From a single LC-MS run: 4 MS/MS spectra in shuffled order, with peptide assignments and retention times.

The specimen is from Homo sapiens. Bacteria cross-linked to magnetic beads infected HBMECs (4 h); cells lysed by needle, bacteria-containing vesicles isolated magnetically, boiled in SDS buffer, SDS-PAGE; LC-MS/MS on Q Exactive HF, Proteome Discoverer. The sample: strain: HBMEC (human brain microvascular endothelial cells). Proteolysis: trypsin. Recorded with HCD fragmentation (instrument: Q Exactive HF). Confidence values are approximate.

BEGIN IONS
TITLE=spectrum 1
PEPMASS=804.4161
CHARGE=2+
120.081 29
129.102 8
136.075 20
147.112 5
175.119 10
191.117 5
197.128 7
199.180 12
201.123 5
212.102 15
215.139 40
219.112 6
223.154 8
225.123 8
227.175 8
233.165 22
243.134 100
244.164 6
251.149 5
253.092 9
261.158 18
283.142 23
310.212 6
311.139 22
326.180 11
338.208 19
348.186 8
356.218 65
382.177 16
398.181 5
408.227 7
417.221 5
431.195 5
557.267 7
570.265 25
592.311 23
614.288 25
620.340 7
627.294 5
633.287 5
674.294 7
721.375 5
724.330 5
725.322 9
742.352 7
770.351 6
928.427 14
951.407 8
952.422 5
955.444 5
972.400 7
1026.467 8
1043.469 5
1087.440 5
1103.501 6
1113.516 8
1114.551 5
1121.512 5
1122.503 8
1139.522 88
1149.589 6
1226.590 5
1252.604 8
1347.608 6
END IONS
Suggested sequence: ELLLPNWQGSGSHGL
P(correct): 99%
Fragment matches: internal LL-CO (199.180) | internal PN (212.102) | a2 (215.139) | b2-H2O (225.123) | internal LL (227.175) | b2 (243.134) | y3 (326.180) | b3-H2O (338.208) | b3 (356.218) | internal PNW (398.181) | y6 (557.267) | y11(2+) (570.265) | y7 (614.288) | y8-H2O (724.330) | y8-NH3 (725.322) | y8 (742.352) | y9 (928.427) | y11-H2O (1121.512) | y11-NH3 (1122.503) | y11 (1139.522) | y12 (1252.604)
Elution time: 53.8 minutes

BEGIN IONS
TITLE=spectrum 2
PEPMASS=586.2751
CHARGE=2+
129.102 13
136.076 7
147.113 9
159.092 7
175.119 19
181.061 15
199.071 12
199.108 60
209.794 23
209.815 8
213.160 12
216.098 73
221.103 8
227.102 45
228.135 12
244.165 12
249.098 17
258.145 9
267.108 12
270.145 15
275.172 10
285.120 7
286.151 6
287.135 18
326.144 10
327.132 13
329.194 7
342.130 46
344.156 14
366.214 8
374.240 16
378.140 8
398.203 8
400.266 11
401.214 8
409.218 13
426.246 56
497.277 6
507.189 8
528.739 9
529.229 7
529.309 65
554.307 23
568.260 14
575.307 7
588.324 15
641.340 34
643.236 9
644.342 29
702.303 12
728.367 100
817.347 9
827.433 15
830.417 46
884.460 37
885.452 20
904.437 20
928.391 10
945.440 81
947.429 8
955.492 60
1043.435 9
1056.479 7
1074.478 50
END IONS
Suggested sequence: PEDWDERPK
P(correct): 99%
Fragment matches: y1-H2O (129.102) | y1 (147.113) | W immonium (159.092) | a2 (199.108) | b2 (227.102) | y2 (244.165) | b3 (342.130) | y3 (400.266) | y8-H2O(2+) (528.739) | y8-NH3(2+) (529.229) | y4 (529.309) | b5 (643.236) | y5 (644.342) | y6 (830.417) | b7 (928.391) | y7 (945.440) | y8-H2O (1056.479) | y8 (1074.478)
Elution time: 11.6 minutes

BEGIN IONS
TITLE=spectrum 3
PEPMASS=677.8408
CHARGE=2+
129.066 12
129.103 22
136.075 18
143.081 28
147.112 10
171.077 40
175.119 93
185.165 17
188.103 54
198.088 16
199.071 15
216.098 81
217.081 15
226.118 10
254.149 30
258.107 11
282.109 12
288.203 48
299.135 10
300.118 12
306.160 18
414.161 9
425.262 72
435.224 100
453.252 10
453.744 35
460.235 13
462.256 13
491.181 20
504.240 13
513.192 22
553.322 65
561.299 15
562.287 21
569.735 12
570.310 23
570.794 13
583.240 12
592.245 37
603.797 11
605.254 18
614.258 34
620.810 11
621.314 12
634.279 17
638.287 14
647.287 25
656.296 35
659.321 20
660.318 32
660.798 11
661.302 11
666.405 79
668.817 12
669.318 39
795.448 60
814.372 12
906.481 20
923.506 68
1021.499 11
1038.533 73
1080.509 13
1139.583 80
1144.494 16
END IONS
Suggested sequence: NTTDQELQHIR
P(correct): 99%
Fragment matches: y1 (175.119) | a2 (188.103) | b2-H2O (198.088) | b2-NH3 (199.071) | b2 (216.098) | internal TD (217.081) | internal QE (258.107) | y2 (288.203) | b3-H2O (299.135) | b3-NH3 (300.118) | b4-H2O (414.161) | y3 (425.262) | y7-H2O(2+) (453.252) | y7-NH3(2+) (453.744) | y7(2+) (462.256) | y4 (553.322) | y5 (666.405) | y6 (795.448) | y7-NH3 (906.481) | y7 (923.506) | y8-NH3 (1021.499) | y8 (1038.533) | y9 (1139.583)
Elution time: 17.5 minutes

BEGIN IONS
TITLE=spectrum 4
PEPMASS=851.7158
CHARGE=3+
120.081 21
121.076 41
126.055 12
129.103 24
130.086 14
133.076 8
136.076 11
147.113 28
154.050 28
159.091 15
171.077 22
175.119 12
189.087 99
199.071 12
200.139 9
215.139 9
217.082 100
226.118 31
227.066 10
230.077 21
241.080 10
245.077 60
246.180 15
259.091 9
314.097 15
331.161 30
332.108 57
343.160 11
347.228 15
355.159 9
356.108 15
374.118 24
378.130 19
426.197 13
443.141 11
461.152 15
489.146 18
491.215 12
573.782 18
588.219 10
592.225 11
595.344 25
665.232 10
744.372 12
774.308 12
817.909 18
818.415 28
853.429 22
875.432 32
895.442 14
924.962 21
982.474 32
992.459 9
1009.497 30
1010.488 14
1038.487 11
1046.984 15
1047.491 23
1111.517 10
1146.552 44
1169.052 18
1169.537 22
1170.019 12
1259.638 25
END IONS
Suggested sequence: SEDEEDVDFDIIHNANDTFTVK
P(correct): 99%
Fragment matches: F immonium (120.081) | y1-H2O (129.103) | y1-NH3 (130.086) | y1 (147.113) | a2 (189.087) | b2-H2O (199.071) | b2 (217.082) | internal ED-H2O (227.066) | internal ND (230.077) | internal EE-H2O (241.080) | internal ED (245.077) | y2 (246.180) | internal EE (259.091) | b3-H2O (314.097) | b3 (332.108) | y3 (347.228) | internal EDE-H2O (356.108) | internal EDE (374.118) | internal DFD (378.130) | b4-H2O (443.141) | b4 (461.152) | internal DEED (489.146) | internal DFDI (491.215) | y10(2+) (573.782) | y5 (595.344) | y13(2+) (744.372) | y14(2+) (817.909) | y14(2+) iso1 (818.415) | y15(2+) (875.432) | y8 (895.442) | y16(2+) (924.962) | y17(2+) (982.474) | y9-NH3 (992.459) | y9 (1009.497) | y18-NH3(2+) (1038.487) | y18(2+) (1046.984) | y18(2+) iso1 (1047.491) | y19(2+) (1111.517) | y10 (1146.552) | y11 (1259.638)
Elution time: 49.6 minutes